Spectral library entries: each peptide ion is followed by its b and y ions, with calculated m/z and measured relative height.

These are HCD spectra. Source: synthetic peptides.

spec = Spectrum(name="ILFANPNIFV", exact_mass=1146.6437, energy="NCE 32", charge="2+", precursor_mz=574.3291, mz=[118.086,227.175,265.155,559.324,770.420,883.504], rel_int=[38.3,70.3,100.0,40.7,65.6,44.0], ion=["y1","b2","y2","b5","b7","b8"])

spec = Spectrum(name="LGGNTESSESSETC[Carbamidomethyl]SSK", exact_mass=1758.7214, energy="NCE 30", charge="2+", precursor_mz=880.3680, mz=[228.134,321.177,481.208,582.255,711.298,798.330,885.362,1014.404,1101.436,1188.469,1317.511,1532.602], rel_int=[51.1,15.0,31.6,42.2,31.1,37.4,59.9,47.2,100.0,66.7,46.5,48.7], ion=["b3","y3","y4","y5","y6","y7","y8","y9","y10","y11","y12","y14"])

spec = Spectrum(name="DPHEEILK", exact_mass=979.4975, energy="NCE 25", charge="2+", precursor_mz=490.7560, mz=[147.113,213.087,260.197,350.146,361.161,373.281,384.716,417.703,433.243,479.188,502.324,608.231,631.366,721.315,768.425,834.399], rel_int=[4.8,1.2,1.3,1.0,0.1,0.7,54.8,0.1,100.0,0.3,0.9,0.6,3.7,1.4,3.4,1.2], ion=["y1","b2","y2","b3","b6^2+","y3","y6^2+","b7^2+","y7^2+","b4","y4","b5","y5","b6","y6","b7"])

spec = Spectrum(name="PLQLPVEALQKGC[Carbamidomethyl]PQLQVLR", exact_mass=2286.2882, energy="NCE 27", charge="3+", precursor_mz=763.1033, mz=[175.119,211.144,288.203,339.203,387.271,427.266,452.287,515.330,599.840,663.869,717.892,720.411,755.930,820.451,848.488,853.525,869.985,918.512,975.054,1013.556,1039.083,1070.578,1095.625,1198.672,1326.731], rel_int=[5.3,29.8,1.8,77.7,1.6,3.4,37.9,1.9,3.5,2.7,2.2,2.9,8.4,5.3,2.6,12.0,3.8,100.0,26.6,3.4,23.5,13.7,5.7,5.3,2.6], ion=["y1","b2","y2","b3","y3","y7^2+","b4","y4","y10^2+","y11^2+","b13^2+","y12^2+","y13^2+","y14^2+","b8","y7","y15^2+","y16^2+","y17^2+","y8","y18^2+","y9","y19^2+","y10","y11"])

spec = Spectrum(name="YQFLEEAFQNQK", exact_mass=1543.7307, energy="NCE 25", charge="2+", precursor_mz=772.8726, mz=[147.113,275.171,292.129,389.214,439.198,497.235,517.273,552.282,553.777,627.312,664.341,681.324,691.341,735.378,810.367,864.421,881.404,993.464,1028.472,1106.548,1156.531,1253.616,1270.574,1381.675,1398.632], rel_int=[3.7,3.2,100.0,18.2,40.4,0.7,12.2,8.3,0.7,4.4,20.7,5.7,3.5,20.1,3.8,25.0,4.3,35.9,2.2,25.8,1.6,54.3,0.6,0.3,0.9], ion=["y1","y2","b2","y3","b3","y8^2+","y4","b4","y9^2+","y10^2+","y5","b5","y11^2+","y6","b6","y7","b7","y8","b8","y9","b9","y10","b10","y11","b11"])

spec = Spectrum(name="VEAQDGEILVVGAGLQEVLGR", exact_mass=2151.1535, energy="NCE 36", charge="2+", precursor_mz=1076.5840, mz=[175.119,229.118,232.140,300.155,345.224,444.293,543.241,573.336,600.262,701.394,729.305,842.389,871.500,942.537,999.558,1098.627,1197.695,1310.779,1423.863,1609.927,1724.954], rel_int=[19.9,32.2,11.7,19.2,6.1,12.9,4.7,5.4,4.1,5.8,6.3,4.3,25.5,17.2,100.0,96.6,72.8,71.8,33.3,16.1,3.7], ion=["y1","b2","y2","b3","y3","y4","b5","y5","b6","y6","b7","b8","y8","y9","y10","y11","y12","y13","y14","y16","y17"])